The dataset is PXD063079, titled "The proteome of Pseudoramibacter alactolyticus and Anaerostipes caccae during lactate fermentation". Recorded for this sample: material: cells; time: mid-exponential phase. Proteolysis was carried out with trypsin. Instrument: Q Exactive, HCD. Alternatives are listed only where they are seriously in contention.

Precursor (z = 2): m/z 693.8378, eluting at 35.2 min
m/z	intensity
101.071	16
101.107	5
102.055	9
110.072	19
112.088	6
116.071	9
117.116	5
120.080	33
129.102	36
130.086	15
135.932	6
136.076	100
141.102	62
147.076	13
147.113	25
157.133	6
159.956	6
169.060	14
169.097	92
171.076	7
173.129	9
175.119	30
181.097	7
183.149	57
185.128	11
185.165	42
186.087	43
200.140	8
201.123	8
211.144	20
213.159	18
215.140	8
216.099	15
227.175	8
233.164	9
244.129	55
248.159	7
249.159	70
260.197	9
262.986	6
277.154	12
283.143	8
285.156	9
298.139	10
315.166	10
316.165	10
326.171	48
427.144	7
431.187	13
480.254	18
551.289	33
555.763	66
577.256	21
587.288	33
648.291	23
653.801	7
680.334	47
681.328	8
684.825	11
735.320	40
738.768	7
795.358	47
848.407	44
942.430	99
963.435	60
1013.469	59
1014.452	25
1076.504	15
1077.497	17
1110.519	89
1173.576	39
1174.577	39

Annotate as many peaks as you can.
y(1) = 175.119 | y(4) = 480.254 | y(5) = 551.289 | y(6) = 680.334 | y(7) = 795.358 | y(8) = 942.430 | y(9) = 1013.469 | y(10) = 1110.519 | y(10)²⁺ = 555.763 | b(2) = 277.154 | a(2) = 249.159 | precursor-H2O²⁺ = 684.825 | int PAF = 316.165 | imm E = 102.055 | imm R-NH3 = 112.088 | imm F = 120.080 | imm Y = 136.076

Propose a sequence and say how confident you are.
LYPAFDEAYAAR
Probability: 0.99
Probable second peptide in the scan: VLPLDLSAGESER/2 at m/z 693.37, with b(2) = 213.159 | y(5) = 577.256 | y(6) = 648.291 | y(7) = 735.320 | y(8) = 848.407 | y(9) = 963.435 | y(11) = 1173.576